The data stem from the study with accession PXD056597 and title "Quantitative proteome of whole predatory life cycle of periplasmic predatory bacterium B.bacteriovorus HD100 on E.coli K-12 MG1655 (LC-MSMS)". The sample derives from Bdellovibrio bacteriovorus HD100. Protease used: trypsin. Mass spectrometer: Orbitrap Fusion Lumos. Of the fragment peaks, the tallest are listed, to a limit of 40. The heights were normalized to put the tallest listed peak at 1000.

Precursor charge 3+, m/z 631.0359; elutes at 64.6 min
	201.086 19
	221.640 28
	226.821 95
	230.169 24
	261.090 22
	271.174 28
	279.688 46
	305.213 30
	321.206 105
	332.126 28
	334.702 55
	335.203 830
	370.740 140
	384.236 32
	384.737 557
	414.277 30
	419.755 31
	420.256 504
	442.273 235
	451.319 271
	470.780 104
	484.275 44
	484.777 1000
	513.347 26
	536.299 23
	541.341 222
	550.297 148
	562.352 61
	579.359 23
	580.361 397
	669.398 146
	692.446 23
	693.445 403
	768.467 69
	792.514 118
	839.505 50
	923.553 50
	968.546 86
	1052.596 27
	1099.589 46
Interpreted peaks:
y1 +K(tmtpro): 451.319
y2 +E: 580.361
y3 +I: 693.445
y4 +V: 792.514
y5 +M: 923.553
y6 +E: 1052.596
b1 +(tmtpro)-H: 442.273
b1(2+): 221.640
b2 +V: 541.341
b2(2+): 271.174
b3 +Q: 669.398
b3(2+): 335.203
b4 +V: 768.467
b4(2+): 384.737
b5 +A: 839.505
b5(2+): 420.256
b6 +E: 968.546
b6(2+): 484.777
b7 +M: 1099.589
b7(2+): 550.297
y2-H2O: 562.352
a1: 414.277
a2: 513.347
internal-AE: 201.086
internal-EM: 261.090
internal-AEM: 332.126
tag ion: 305.213
Peptide call: (tmtpro)-HVQVAEMVIEK(tmtpro) - near certain
Modifications: a TMTpro tag on the N-terminus and a TMTpro tag on K11
Chemical formula: C72[13C]14H145N17[15N]4O23S
Calculated mass: 1890.0894 Da
Mass error: -1.9 ppm
Explained intensity: 88%
Bonds covered: 10 of 10
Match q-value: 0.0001
Protein match: Transcription termination factor Rho (rho, Q6MRL2)
Position in protein: 400-410
Order not fixed by the main ion series: none